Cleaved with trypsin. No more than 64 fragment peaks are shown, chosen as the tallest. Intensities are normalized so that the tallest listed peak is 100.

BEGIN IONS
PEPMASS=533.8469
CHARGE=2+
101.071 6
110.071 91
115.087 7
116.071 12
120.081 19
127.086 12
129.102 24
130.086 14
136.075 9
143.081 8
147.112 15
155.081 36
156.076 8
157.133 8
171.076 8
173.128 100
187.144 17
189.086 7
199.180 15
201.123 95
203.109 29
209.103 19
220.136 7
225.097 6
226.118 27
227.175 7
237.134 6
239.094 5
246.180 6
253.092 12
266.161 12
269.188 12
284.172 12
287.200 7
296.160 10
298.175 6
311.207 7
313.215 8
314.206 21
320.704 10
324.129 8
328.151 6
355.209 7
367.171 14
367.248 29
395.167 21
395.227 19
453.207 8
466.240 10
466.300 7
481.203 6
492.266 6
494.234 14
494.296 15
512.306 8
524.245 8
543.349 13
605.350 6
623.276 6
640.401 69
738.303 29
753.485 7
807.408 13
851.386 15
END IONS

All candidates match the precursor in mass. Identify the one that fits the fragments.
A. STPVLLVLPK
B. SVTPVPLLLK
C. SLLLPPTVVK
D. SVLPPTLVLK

Chosen: C (SLLLPPTVVK). Matched fragment ions of the b and y series: 2 for A, 1 for B, 8 for C and 3 for D.

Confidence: near certain, 99%
Peak identities:
  147.112 y1 +K
  246.180 y2 +V
  543.349 y5 +PTV
  640.401 y6 +P
  320.704 y6++
  753.485 y7 +L
  201.123 b2 +SL
  314.206 b3 +L
  129.102 y1-H2O
  130.086 y1-NH3
  173.128 a2
  296.160 internal-PPT
  298.175 internal-PTV
  395.227 internal-PPTV
  494.296 internal-PPTVV